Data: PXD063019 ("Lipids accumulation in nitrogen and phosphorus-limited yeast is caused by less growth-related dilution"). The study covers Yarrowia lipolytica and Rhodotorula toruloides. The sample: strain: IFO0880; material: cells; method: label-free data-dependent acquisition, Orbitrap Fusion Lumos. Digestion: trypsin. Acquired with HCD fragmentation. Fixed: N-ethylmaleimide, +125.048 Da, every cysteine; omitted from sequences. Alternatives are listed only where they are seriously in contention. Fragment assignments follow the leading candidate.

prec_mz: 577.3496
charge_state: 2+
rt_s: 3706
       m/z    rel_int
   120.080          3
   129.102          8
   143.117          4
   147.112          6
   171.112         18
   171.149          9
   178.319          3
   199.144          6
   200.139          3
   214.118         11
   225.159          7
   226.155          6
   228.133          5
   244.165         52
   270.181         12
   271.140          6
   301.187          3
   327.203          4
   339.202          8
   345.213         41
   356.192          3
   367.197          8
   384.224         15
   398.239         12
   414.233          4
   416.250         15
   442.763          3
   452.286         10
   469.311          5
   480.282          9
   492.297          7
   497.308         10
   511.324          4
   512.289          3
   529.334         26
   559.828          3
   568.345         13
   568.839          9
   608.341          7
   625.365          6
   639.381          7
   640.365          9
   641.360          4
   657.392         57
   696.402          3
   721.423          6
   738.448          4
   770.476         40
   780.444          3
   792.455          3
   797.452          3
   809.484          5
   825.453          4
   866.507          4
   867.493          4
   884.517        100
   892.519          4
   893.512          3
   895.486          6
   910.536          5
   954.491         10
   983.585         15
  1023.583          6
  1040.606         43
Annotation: {"147.112": "y1", "244.165": "y2", "345.213": "y3", "416.250": "y4", "529.334": "y5", "657.392": "y6", "770.476": "y7", "884.517": "y8", "442.763": "y8^2", "983.585": "y9", "492.297": "y9^2", "1040.606": "y10", "171.112": "b2", "270.181": "b3", "384.224": "b4", "497.308": "b5", "625.365": "b6", "738.448": "b7", "809.484": "b8", "910.536": "b9", "129.102": "y1-H2O", "226.155": "y2-H2O", "327.203": "y3-H2O", "398.239": "y4-H2O", "511.324": "y5-H2O", "639.381": "y6-H2O", "640.365": "y6-NH3", "866.507": "y8-H2O", "867.493": "y8-NH3", "1023.583": "y10-NH3", "512.289": "y10-NH3^2", "367.197": "b4-NH3", "480.282": "b5-NH3", "608.341": "b6-NH3", "721.423": "b7-NH3", "792.455": "b8-NH3", "892.519": "b9-H2O", "893.512": "b9-NH3", "143.117": "a2", "469.311": "a5", "568.345": "prec-H2O^2", "568.839": "prec-NH3^2", "200.139": "int(NL-CO)", "214.118": "int(VN)", "228.133": "int(NL)", "271.140": "int(GVN)", "356.192": "int(NLQ)", "414.233": "int(QIAT)"}
Peptide call: LGVNLQIATPK
Posterior probability: 99%
Also possible: nothing close
Elemental formula: C52H92N14O15
Monoisotopic mass: 1152.6867 Da
Error: -1.7 ppm
Share of listed intensity explained: 89%
Bonds covered: 10 of 10